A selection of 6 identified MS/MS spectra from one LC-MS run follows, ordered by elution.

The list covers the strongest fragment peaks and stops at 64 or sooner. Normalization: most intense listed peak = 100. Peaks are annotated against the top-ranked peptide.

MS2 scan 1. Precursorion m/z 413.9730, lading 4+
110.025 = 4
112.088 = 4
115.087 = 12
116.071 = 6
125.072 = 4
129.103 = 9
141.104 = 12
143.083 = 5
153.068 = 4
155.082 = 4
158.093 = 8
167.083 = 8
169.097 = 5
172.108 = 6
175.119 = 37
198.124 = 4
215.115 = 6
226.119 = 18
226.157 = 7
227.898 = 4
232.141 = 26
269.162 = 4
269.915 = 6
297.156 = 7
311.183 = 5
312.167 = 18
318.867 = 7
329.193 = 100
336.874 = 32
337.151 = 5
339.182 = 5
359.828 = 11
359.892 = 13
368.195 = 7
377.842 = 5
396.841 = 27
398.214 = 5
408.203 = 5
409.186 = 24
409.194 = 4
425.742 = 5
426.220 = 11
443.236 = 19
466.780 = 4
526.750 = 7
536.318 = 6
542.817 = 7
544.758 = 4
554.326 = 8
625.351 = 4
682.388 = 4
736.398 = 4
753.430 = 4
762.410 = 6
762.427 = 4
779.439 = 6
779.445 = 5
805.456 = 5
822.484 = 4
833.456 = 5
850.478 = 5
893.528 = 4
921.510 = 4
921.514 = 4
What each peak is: 175.119: y1, 232.141: y2, 329.193: y3, 443.236: y4, 169.097: b2, 554.326: b5, 779.439: b7, 850.478: b8, 425.742: b8++, 921.514: b9, 158.093: y1-NH3, 215.115: y2-NH3, 311.183: y3-H2O, 312.167: y3-NH3, 536.318: b5-H2O, 762.410: b7-NH3, 833.456: b8-NH3, 141.104: a2, 822.484: a8, 115.087: AA-CO internal, 143.083: AA internal, 155.082: PG internal, 198.124: PQ-CO internal, 226.119: PQ internal, 226.157: PK internal, 297.156: PQA internal, 368.195: PQAA internal, 112.088: immonium R-NH3
Ranking:
1. APKKEPQAASTTNPGR (prob. 99%)

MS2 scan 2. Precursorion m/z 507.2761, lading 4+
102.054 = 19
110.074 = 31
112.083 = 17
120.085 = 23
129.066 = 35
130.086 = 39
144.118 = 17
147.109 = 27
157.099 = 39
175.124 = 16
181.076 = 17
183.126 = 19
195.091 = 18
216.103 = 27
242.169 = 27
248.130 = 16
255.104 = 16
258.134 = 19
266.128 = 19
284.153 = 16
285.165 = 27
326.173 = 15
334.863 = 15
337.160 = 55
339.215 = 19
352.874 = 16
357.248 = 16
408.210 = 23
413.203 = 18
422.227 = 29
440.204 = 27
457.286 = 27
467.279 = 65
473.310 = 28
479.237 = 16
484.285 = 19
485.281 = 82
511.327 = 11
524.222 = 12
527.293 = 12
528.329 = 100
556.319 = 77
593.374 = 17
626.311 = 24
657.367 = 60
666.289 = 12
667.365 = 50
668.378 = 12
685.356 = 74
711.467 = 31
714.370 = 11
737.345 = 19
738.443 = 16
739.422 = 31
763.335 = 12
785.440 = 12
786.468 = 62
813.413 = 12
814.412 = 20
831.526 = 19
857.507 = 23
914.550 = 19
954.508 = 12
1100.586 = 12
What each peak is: 473.310: y5, 1100.586: y11, 285.165: b3, 485.281: b5, 556.319: b6, 685.356: b7, 813.413: b8, 130.086: y1-NH3, 467.279: b5-H2O, 667.365: b7-H2O, 457.286: a5, 657.367: a7, 337.160: AGHA internal, 102.054: immonium E, 110.074: immonium H
Ranking:
1. RAGVTAEQLSQFAGHAAALK (prob. 90%)

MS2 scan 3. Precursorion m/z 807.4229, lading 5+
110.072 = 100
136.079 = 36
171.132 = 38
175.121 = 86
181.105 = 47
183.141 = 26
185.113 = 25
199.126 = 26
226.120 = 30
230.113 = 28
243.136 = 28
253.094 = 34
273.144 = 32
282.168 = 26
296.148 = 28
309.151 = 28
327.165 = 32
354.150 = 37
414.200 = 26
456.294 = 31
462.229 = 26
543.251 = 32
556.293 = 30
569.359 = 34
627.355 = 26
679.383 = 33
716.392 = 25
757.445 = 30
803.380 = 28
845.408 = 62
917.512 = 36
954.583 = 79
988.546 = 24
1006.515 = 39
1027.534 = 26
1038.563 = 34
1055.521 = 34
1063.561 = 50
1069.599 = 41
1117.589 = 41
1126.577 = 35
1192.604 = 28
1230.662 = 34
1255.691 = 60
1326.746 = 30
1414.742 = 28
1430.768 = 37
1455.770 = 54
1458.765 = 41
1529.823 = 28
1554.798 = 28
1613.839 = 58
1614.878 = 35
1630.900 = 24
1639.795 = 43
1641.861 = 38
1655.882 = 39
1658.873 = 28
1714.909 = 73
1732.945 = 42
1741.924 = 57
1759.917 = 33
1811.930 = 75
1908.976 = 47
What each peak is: 175.121: y1, 1613.839: y14, 1714.909: y15, 1811.930: y16, 1908.976: y17, 543.251: b4, 1458.765: b12, 1658.873: b14, 1759.917: b15, 1006.515: b17++, 627.355: y5-NH3, 1063.561: y9-NH3, 1192.604: y10-NH3, 1655.882: y30-NH3++, 1055.521: b8-NH3, 1126.577: b9-NH3, 1641.861: b14-NH3, 1741.924: b15-H2O, 1430.768: a12, 230.113: TAG internal, 327.165: PTAG internal, 110.072: immonium H
Ranking:
1. RQEEYRPLALTTVTTHDLPPTAGYLEGEHIALRER (prob. 90%)
Apparently also in the isolation window: SANLGVPQTVEASVDKQEIPALR, 3+, precursor 808.10. Ions: 456.294: y4, 1069.599: y9, 1255.691: y11, 1455.770: y13

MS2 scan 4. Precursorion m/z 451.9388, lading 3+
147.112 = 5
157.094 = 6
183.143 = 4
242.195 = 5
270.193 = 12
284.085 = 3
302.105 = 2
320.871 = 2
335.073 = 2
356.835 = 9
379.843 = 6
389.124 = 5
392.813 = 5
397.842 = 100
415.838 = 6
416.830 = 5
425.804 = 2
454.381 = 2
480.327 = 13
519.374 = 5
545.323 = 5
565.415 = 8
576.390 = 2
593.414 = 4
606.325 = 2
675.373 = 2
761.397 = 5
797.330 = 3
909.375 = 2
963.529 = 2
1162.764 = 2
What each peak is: 147.112: y1, 545.323: y5, 761.397: y7, 270.193: b2, 480.327: b4, 593.414: b5, 576.390: b5-NH3, 963.529: b9-H2O, 242.195: a2, 565.415: a5
Ranking:
1. RLPLLSEGDLLK (prob. 90%)

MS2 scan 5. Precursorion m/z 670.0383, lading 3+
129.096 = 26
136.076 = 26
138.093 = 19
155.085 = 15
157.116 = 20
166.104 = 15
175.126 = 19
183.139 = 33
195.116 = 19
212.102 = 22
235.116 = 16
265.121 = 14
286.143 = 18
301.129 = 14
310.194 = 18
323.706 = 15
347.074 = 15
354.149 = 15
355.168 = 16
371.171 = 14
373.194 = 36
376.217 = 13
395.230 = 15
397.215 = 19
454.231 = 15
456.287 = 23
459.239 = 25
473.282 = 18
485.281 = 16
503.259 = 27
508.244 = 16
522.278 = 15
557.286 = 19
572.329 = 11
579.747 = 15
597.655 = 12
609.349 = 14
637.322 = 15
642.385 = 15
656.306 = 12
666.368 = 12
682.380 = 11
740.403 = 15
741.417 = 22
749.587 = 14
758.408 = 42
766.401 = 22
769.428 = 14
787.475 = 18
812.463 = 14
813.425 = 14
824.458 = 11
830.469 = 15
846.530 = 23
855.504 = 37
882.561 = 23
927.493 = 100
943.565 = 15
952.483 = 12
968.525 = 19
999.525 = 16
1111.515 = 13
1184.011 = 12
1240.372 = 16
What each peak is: 459.239: y3, 758.408: y6, 968.525: y8, 741.417: b7, 812.463: b8, 927.493: b9, 310.194: b3-NH3
Ranking:
1. AVRETLAADIPLAIDHFR (prob. 90%)

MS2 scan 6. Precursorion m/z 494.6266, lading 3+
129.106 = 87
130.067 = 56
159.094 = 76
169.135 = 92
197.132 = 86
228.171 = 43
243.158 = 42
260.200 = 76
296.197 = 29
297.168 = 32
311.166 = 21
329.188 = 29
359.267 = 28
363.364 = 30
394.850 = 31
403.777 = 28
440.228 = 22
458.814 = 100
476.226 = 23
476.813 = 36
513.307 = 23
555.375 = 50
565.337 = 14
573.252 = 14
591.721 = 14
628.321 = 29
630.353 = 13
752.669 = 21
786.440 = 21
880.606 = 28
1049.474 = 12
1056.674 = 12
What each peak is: 260.200: y2, 359.267: y3, 329.188: b3, 513.307: b5, 628.321: b6, 296.197: PVV internal, 159.094: immonium W
Ranking:
1. AKEIADWLPVVKL (prob. 90%)

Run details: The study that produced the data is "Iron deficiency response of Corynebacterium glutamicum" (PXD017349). This one is from Corynebacterium glutamicum ATCC 13032. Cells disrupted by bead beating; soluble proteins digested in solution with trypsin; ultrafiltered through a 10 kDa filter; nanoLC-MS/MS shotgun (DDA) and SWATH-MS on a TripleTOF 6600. Conditions of this sample: strain: ATCC 13032; genotype: wild type; material: cells; medium: glucose minimal medium; time: late exponential phase; treatment: regular iron; dose: 36 µM iron. Peptides were generated by digestion with trypsin. MS/MS acquired on TripleTOF 6600.